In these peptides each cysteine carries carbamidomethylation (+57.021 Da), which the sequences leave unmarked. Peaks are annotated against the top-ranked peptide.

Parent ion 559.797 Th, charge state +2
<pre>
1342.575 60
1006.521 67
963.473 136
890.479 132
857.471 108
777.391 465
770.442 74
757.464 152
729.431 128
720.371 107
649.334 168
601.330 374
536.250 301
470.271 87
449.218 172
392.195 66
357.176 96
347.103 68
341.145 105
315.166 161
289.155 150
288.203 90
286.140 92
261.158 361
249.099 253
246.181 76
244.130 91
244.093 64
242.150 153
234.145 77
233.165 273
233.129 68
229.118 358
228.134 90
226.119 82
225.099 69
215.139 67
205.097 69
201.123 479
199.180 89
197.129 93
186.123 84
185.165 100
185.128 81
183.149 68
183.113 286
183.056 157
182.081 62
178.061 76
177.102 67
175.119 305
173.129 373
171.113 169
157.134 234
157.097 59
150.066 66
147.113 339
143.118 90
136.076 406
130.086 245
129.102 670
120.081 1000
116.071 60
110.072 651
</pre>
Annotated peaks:
147.113 y1 +K
261.158 y2 +N
392.195 y3 +M
449.218 y4 +G
536.250 y5 +S
649.334 y6 +L
720.371 y7 +A
777.391 y8 +G
890.479 y9 +I
229.118 b2 +LD
129.102 y1-H2O
130.086 y1-NH3
244.130 y2-NH3
201.123 a2
242.150 int(IGA)
286.140 int(DIG)
357.176 int(DIGA)
ID: LDIGALSGMNK
Probability: 0.99
Not ruled out: none close
Theoretical neutral mass: 1117.5801 Da
Matched intensity: 36%
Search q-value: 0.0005
Protein match: SFRICE_018658 (SFRICE_018658, A0A2H1WDY9)
Protein's organism: Spodoptera frugiperda
Neutral mass: 1117.579 Da

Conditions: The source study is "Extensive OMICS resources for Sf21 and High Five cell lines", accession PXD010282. Species listed for the study: Spodoptera frugiperda and Trichoplusia ni. Experimental condition: strain: Sf21; material: cells; extract: tryptic peptides, high pH reversed-phase prefractionated; method: MaxQuant Andromeda peak list, HCD FTMS. Protein digestion was performed with trypsin. The software merged each recognised isotope cluster into one peak at charge 1.